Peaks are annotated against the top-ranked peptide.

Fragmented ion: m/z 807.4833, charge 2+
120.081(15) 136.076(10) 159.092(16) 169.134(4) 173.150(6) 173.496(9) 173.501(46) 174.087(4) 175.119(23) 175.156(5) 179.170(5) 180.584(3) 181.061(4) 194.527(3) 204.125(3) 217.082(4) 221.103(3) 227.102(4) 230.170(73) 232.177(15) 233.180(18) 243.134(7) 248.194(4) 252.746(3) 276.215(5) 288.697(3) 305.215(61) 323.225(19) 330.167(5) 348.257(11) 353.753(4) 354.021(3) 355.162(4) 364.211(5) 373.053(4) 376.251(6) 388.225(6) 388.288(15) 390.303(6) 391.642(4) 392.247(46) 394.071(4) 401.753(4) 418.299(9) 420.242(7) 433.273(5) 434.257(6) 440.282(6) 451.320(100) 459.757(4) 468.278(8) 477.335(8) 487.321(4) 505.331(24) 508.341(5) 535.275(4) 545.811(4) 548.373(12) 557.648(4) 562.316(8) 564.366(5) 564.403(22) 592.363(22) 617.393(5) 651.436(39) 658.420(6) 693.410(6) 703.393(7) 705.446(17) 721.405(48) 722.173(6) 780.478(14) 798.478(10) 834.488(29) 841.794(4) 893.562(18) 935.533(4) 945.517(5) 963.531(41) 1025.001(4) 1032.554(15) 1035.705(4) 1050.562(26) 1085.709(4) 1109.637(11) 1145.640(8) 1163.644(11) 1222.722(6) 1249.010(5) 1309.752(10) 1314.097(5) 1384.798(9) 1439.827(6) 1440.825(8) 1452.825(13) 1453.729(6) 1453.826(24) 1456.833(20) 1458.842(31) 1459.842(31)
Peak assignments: {"451.32": "y1 +K[TMTpro]", "564.40": "y2 +L", "651.44": "y3 +S", "780.48": "y4 +E", "893.56": "y5 +L", "1109.64": "y7 +SE", "1222.72": "y8 +L", "392.25": "b1 +[TMTpro]-S", "505.33": "b2 +L", "592.36": "b3 +S", "721.41": "b4 +E", "834.49": "b5 +L", "963.53": "b6 +E", "1050.56": "b7 +S", "1163.64": "b8 +L", "487.32": "b2-18", "703.39": "b4-18", "945.52": "b6-18", "1032.55": "b7-18", "1145.64": "b8-18", "477.34": "a2", "564.37": "a3", "693.41": "a4", "935.53": "a6", "798.48": "precursor-18^2+", "217.08": "internal SE", "243.13": "internal EL", "330.17": "internal LSE", "305.22": "cleaved tag"}
Interpretation: [TMTpro]-SLSELESLK[TMTpro] [very strong, 99%]
Molecular formula: C59[13C]14H126N12[15N]4O23; Precursor error: -0.8 ppm; Share of listed intensity explained: 47%; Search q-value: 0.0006; From protein: Oxysterol-binding protein (Osbp, D4A9D8); Organism: Rattus norvegicus; Observed mass: 1612.952 Da

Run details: Sample source (organism): Rattus norvegicus. Experimental condition: material: whole brain. The proteins had been digested by trypsin. Instrument: Orbitrap Fusion, HCD.